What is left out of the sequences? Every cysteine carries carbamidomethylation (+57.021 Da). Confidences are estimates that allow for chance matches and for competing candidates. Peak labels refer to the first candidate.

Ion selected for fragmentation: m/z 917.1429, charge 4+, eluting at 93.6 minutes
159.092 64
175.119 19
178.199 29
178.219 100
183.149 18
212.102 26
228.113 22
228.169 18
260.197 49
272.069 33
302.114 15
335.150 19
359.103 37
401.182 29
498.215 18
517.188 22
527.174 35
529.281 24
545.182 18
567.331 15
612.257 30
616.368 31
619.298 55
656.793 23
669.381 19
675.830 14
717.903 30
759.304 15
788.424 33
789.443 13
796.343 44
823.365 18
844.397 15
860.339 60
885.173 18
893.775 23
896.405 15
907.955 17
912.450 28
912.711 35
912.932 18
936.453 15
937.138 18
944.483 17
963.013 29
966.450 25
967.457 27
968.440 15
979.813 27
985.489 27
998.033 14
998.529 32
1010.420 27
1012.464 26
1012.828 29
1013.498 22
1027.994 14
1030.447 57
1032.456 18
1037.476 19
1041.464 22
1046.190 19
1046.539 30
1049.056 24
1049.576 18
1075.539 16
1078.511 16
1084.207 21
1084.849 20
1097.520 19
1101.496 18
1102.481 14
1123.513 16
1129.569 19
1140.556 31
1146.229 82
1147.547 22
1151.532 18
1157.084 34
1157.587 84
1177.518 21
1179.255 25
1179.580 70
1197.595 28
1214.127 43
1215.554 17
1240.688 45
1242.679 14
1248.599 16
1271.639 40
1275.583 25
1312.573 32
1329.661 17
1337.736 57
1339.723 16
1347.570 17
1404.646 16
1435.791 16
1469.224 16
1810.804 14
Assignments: y1 +R = 175.119 | y2 +C = 335.150 | y3 +Y = 498.215 | y4 +N = 612.257 | y6 +TM[Oxidation] = 860.339 | y8 +GL = 1030.447 | y11 +PNA = 1312.573 | y11(2+) = 656.793 | b2 +CQ[Ammonia-loss] = 272.069 | b3 +S = 359.103 | b4 +W = 545.182 | y6-CH4SO = 796.343 | y8-CH4SO = 966.450 | y10-CH4SO = 1151.532 | b4-H2O = 527.174 | a4 = 517.188 | immonium W = 159.092 | y8-CH4SO+i = 967.457
Leading candidate: CQ[Ammonia-loss]SWSSMTPHWHEKTPENFPNAGLTM[Oxidation]NYCR (40%)
Observed mass: 3664.542 Da

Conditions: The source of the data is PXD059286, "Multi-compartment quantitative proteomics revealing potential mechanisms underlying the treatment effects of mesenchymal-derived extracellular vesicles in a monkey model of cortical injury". The specimen is from Macaca mulatta. Recorded for this sample: material: depleted plasma; health: cortical injury of primary motor cortex; time: 14 days after injury (before second infusion). Digested with trypsin. The instrument in this experiment was Orbitrap Fusion Lumos; ions were fragmented by HCD.